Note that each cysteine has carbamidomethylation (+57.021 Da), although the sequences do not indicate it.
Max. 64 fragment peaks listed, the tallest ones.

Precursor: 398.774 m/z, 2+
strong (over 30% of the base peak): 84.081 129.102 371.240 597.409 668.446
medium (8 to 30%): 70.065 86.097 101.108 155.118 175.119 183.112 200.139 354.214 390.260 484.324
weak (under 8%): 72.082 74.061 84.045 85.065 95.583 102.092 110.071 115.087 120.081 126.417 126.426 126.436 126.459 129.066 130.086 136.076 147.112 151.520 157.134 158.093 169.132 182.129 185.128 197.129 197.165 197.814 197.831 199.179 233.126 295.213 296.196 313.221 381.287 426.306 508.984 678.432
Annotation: y1 +R = 175.12; y3 +PV = 371.24; y4 +I = 484.32; y5 +L = 597.41; y6 +A = 668.45; b2 +KA = 200.14; b3 +L = 313.22; b4 +I = 426.31; y1-17 = 158.09; y3-17 = 354.21; b2-18 = 182.13; b2-17 = 183.11; b3-18 = 295.21; b3-17 = 296.20; a1 = 101.11; p-17(2+) = 390.26; int. AL-28 = 157.13; int. PV-28 = 169.13; int. AL = 185.13; int. PV = 197.13; imm P = 70.07; imm V = 72.08; imm K-17 = 84.08; imm L/I = 86.10
Interpretation: KALIPVR [0.99]
Modifications: none | Formula: C37H69N11O8 | Explained intensity: 74% | Backbone bonds with an ion: 5 of 6 | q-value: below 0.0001 | Species: Sordaria macrospora | Precursor neutral mass: 795.533 Da | Order not fixed by the main ion series: P5-V6

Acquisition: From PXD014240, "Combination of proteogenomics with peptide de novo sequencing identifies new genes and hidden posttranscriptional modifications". Sampled organism(s): Sordaria macrospora. Experimental condition: strain: R19027 (wild type); genotype: wild type; genome: PRJNA391581; material: mycelium; time: 7 days; medium: BMM liquid medium; method: trypsin digestion, pH 8. The protease here was trypsin.